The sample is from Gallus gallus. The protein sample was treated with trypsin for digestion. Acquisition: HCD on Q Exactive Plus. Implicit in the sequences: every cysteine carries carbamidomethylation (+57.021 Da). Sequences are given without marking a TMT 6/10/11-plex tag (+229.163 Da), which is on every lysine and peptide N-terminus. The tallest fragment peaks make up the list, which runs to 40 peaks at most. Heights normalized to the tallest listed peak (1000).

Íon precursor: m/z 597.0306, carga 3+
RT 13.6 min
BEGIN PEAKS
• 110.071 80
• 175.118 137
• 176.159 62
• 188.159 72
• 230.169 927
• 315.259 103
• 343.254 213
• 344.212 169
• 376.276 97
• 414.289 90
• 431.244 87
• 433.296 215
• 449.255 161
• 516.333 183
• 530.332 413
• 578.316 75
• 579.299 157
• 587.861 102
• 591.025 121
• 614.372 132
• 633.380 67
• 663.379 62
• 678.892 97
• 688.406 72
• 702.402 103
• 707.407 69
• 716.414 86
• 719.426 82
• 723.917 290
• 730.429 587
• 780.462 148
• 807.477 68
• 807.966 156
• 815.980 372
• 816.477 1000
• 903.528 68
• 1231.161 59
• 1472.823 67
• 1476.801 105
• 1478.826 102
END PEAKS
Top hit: LASNSKPAEGK, probability 99%
PTMs: only the fixed ones | Chemical formula: C70[13C]12H140N17[15N]3O23 | Calculated mass: 1788.0714 Da | Mass error: -0.8 ppm | Cleavages seen: 9 of 10 | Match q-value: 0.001 | Precursor neutral mass: 1788.070 Da | Residues the ladder does not order: S3-N4
Explained peaks:
intact tag 230.169
a1 315.259
b1 343.254
y1 376.276
b2 414.289
y2 433.296
b6^2 530.332
y7^2 587.861
p-H2O^3 591.025
b8^2 614.372
y4 633.380
b9^2 678.892
y9^2 688.406
b5 702.402
b10^2 707.407
y10^2 723.917
y5 730.429